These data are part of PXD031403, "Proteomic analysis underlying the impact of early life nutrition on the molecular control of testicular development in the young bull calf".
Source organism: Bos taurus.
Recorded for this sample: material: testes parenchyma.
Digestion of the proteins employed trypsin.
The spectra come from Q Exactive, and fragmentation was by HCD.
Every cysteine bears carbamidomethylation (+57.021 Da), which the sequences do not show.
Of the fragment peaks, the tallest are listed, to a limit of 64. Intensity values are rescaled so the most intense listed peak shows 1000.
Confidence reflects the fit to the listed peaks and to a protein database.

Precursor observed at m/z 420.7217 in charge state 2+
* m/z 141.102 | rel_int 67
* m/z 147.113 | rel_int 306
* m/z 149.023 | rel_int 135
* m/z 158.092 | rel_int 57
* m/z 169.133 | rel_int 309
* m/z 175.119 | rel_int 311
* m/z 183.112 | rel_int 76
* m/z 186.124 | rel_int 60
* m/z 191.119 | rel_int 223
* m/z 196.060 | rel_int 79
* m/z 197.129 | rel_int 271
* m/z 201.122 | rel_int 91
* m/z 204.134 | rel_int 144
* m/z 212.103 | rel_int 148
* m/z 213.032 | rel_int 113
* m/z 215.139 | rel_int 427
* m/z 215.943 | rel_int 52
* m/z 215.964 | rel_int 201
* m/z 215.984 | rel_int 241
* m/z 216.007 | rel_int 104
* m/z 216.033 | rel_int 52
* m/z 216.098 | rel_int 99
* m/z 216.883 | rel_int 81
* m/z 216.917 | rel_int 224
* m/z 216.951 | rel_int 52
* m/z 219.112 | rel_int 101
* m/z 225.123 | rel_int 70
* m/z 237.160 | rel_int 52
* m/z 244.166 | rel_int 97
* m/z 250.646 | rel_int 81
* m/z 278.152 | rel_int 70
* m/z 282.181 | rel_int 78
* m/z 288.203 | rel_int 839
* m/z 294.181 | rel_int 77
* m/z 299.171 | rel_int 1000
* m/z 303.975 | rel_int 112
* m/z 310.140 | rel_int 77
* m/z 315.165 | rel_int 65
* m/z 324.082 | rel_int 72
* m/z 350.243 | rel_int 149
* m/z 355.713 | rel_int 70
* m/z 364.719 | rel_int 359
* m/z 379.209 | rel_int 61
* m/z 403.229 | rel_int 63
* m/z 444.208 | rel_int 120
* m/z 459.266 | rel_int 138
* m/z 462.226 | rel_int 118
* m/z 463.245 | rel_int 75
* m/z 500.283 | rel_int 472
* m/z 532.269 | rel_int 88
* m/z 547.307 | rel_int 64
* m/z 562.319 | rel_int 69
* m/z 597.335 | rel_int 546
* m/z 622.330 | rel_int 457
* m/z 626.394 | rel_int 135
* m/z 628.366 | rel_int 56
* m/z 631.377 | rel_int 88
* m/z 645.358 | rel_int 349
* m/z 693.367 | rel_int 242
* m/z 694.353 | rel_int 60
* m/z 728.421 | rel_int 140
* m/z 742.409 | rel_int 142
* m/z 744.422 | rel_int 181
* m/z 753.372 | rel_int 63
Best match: FAYNGIR (0.99)
Precursor error: -0.2 ppm | Neutral mass: 839.429 Da
Ions assigned:
mz,ion
158.09,y1-NH3
175.12,y1
191.12,a2
219.11,b2
288.20,y2
459.27,y4
622.33,y5
693.37,y6